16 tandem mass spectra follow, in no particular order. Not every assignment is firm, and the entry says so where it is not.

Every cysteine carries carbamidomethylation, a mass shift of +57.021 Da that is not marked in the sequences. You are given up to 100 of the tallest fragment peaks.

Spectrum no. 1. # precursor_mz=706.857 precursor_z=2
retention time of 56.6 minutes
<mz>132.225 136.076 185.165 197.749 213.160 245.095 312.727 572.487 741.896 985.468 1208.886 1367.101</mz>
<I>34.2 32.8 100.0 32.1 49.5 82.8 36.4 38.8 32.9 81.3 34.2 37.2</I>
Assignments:
- y8, 985.468
- b2 +LV, 213.160
- a2, 185.165
- imm. Y, 136.076
Proposed peptide: LVNTPYVDNSYK, 60%

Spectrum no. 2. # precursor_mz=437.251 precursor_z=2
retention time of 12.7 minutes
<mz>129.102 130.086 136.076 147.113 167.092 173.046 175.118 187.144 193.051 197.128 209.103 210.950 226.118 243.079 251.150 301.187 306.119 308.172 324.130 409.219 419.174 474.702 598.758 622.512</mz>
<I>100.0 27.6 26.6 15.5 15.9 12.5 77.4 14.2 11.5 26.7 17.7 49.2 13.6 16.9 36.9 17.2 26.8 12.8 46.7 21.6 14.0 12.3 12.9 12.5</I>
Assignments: no ion series assigned
Proposed peptide: no peptide assigned

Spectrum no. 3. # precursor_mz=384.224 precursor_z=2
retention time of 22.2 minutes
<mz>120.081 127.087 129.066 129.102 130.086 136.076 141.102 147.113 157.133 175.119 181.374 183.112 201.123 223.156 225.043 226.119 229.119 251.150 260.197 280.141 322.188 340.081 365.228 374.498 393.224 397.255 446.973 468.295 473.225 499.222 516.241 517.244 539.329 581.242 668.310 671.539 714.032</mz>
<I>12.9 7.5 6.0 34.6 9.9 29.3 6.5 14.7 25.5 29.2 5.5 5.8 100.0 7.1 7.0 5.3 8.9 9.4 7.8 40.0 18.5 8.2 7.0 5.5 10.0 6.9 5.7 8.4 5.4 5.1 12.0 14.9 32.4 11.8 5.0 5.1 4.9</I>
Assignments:
- y1 +K, 147.113
- y2 +I, 260.197
- y3 +H, 397.255
- y4 +A, 468.295
- y5 +A, 539.329
- b2 +DI, 229.119
- y1-H2O, 129.102
- y1-NH3, 130.086
- a2, 201.123
- int. AAH, 280.141
- int. AHI, 322.188
- int. IAAH, 393.224
Proposed peptide: DIAAHIK, 85%

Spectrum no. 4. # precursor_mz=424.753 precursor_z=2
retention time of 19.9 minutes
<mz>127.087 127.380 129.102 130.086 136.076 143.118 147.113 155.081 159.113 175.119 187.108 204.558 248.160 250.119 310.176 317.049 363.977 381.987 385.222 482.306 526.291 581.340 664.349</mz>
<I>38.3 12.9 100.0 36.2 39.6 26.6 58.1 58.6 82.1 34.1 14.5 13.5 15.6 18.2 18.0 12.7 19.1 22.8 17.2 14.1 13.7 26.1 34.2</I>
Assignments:
- y1 +K, 147.113
- y2 +T, 248.160
- y3 +H, 385.222
- y5 +PV, 581.340
- b2 +GP, 155.081
- y1-H2O, 129.102
- y1-NH3, 130.086
- a2, 127.087
Proposed peptide: GPLPVHTK, 85%

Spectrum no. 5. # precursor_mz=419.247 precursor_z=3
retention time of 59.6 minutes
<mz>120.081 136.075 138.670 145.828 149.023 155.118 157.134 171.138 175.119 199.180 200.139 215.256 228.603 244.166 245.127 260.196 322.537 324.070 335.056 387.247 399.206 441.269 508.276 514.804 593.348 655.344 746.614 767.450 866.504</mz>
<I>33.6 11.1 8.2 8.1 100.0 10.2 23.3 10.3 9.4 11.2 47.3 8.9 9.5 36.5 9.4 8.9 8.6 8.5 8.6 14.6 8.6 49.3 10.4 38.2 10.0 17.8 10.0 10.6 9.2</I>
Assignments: no ion series assigned
Proposed peptide: none found

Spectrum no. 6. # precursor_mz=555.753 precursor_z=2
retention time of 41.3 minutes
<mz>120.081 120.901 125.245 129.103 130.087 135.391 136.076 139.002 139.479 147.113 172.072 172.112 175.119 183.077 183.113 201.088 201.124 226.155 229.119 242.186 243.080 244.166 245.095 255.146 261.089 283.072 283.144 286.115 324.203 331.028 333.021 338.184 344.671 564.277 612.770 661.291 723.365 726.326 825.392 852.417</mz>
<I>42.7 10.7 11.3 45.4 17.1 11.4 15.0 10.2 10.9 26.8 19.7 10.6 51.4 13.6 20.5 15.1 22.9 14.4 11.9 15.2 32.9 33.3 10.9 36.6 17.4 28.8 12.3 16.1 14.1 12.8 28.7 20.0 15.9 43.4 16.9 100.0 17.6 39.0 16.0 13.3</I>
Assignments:
- y1 +R, 175.119
- y5, 726.326
- y6 +V, 825.392
- b2 +GN, 172.072
- b3 +N, 286.115
- imm. Y, 136.076
Proposed peptide: GNNVYCLDR, 65%

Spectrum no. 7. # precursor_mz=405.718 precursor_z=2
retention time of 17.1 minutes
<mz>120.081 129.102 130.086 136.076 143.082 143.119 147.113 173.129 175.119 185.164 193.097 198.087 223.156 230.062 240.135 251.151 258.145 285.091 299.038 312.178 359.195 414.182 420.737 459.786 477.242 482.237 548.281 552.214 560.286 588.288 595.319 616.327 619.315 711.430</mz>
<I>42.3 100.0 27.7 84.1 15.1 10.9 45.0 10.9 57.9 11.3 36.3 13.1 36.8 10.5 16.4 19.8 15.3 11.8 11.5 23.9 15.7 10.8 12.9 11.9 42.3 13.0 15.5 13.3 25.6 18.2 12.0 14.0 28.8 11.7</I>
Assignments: no ion series assigned
Proposed peptide: no confident match

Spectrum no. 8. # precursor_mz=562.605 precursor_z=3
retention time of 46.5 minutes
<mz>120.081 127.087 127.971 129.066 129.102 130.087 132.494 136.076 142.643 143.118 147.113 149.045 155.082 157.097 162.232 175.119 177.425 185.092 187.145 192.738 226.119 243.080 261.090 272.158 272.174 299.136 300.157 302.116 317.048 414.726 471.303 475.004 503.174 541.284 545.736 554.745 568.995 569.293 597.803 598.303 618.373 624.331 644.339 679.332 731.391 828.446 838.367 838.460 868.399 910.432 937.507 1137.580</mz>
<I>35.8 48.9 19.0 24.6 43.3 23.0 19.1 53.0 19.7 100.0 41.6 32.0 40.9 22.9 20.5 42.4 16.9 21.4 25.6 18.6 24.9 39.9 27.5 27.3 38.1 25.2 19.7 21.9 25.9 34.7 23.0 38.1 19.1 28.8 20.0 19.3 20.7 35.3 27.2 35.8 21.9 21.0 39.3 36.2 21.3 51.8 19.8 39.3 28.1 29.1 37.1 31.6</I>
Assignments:
- y1 +K, 147.113
- b5, 569.293
- b9, 1137.580
- y1-H2O, 129.102
- y1-NH3, 130.087
Proposed peptide: QQAQIRHQM[Oxidation]AEDSK, 40%; or GCWDSIHVVEVQEK, 15%
The fragments do not clearly separate these candidates.

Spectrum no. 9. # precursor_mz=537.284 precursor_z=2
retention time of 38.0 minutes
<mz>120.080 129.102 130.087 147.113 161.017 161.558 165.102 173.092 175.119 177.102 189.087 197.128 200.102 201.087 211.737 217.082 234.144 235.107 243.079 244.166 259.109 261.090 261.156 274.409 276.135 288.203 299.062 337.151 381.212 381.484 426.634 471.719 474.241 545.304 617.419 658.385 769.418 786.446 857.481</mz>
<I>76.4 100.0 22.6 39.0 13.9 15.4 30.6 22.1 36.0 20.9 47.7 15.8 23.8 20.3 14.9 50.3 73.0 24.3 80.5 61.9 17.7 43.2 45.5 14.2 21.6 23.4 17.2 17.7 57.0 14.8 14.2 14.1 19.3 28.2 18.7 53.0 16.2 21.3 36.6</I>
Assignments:
- y1 +R, 175.119
- y2 +I, 288.203
- y4 +QE, 545.304
- y5 +L, 658.385
- y6 +Q, 786.446
- y7 +A, 857.481
- b2 +SE, 217.082
- y6-NH3, 769.418
- a2, 189.087
Proposed peptide: SEAQLQEIR, 95%

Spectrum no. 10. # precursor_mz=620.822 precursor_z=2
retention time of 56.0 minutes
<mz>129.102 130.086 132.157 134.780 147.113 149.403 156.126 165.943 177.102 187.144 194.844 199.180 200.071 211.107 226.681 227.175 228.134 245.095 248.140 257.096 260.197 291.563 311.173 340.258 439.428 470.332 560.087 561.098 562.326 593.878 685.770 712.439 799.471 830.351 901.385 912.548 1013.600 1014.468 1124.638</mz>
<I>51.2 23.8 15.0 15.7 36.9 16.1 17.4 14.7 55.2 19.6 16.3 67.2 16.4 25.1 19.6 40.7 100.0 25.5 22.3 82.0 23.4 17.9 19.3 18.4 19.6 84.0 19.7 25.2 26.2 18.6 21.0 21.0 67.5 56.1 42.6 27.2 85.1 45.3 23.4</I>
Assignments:
- y7, 830.351
- y8 +A, 901.385
- y9 +I, 1014.468
- b2 +LI, 227.175
- b3 +I, 340.258
- a2, 199.180
Proposed peptide: LIIAGTSCYSR, 75%

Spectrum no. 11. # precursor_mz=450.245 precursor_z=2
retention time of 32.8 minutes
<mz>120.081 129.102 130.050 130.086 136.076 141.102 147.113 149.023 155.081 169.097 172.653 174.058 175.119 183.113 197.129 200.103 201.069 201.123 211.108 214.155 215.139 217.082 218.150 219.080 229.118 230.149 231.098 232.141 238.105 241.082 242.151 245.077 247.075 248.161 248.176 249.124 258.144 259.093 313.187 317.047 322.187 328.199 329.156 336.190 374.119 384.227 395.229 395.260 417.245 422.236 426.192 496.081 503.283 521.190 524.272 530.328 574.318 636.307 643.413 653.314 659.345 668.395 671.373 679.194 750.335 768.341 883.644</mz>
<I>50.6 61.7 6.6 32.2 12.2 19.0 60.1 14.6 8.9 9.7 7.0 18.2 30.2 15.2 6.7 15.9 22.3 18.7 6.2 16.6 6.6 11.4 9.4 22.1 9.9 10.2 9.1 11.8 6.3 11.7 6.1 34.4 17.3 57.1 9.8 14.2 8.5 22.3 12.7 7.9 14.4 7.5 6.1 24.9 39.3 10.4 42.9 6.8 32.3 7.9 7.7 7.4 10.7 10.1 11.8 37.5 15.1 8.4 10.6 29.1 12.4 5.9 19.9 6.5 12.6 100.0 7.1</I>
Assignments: no ion series assigned
Proposed peptide: no reliable match

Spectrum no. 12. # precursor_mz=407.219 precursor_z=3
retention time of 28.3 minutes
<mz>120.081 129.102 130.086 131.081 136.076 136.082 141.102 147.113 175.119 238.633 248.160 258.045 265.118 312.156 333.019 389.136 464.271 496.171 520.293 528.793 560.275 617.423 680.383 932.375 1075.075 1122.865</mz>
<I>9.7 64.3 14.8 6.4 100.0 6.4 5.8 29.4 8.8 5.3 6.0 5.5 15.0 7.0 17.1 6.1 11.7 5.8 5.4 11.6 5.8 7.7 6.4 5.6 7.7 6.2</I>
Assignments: no ion series assigned
Proposed peptide: no reliable match

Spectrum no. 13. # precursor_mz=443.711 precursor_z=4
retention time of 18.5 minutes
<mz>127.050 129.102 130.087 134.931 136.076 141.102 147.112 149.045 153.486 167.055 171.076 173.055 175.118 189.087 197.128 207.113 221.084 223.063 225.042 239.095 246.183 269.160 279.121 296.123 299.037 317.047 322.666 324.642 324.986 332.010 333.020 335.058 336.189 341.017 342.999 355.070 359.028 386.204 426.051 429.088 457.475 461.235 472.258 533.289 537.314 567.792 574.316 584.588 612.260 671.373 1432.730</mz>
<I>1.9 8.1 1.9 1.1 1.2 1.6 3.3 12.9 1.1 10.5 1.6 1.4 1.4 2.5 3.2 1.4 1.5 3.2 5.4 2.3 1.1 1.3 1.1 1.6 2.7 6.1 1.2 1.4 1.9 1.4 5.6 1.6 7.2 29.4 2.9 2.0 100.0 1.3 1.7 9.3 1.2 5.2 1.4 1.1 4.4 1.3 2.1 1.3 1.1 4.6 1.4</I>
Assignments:
- y1 +R, 175.118
- y5, 537.314
- y5^2, 269.160
- b2 +GD, 173.055
- y7-NH3^2, 386.204
Proposed peptide: GDDGRGGGTGGPNHPPAPR, 30%

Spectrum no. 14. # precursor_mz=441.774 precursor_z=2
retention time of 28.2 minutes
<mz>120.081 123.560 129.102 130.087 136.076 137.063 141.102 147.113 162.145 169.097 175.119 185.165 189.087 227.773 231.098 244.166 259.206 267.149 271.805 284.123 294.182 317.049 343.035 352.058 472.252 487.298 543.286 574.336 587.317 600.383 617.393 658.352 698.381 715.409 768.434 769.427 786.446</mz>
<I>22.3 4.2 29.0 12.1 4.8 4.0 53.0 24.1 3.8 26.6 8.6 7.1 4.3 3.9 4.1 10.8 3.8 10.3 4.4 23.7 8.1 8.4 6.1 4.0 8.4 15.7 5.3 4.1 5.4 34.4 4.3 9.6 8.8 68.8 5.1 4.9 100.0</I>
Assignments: no ion series assigned
Proposed peptide: no peptide assigned

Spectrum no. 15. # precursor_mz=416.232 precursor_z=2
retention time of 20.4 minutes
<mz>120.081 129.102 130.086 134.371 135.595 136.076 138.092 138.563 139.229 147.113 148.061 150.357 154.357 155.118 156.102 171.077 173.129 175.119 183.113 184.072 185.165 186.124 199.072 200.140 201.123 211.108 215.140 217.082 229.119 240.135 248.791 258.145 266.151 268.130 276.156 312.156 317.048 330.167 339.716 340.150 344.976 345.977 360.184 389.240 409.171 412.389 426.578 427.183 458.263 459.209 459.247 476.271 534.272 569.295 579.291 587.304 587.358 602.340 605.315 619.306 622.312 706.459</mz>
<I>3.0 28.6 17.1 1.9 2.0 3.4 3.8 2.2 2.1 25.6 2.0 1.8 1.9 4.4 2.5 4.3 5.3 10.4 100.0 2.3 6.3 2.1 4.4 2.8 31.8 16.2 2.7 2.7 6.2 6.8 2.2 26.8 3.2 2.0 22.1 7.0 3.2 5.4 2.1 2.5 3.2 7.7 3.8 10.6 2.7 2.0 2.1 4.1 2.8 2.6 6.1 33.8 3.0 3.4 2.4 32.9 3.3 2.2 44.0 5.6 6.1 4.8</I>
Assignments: no ion series assigned
Proposed peptide: unassigned

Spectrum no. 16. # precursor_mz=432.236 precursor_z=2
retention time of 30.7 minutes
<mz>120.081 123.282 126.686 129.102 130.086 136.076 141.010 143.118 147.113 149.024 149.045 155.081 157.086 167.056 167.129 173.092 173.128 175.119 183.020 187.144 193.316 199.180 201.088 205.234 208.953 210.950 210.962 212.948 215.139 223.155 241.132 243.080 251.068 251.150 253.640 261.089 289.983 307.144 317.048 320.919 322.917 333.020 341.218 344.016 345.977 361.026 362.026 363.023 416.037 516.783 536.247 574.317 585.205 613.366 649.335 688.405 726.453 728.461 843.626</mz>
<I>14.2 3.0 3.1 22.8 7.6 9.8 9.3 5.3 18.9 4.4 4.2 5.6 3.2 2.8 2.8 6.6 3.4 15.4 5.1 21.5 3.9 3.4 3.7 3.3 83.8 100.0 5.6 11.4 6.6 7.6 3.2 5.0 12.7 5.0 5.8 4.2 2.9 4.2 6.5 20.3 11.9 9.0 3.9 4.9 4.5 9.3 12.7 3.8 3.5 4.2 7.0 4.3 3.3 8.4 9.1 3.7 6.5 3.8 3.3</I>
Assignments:
- y1 +K, 147.113
- y2 +C, 307.144
- y5 +ASA, 536.247
- y6 +L, 649.335
- b2 +TL, 215.139
- y1-H2O, 129.102
- y1-NH3, 130.086
- a2, 187.144
Proposed peptide: TLLASACK, 50%

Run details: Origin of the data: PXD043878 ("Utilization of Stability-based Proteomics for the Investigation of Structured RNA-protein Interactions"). The biological source of the sample is Homo sapiens. Digestion: trypsin. Spectra from Orbitrap Exploris 480, fragmentation method HCD.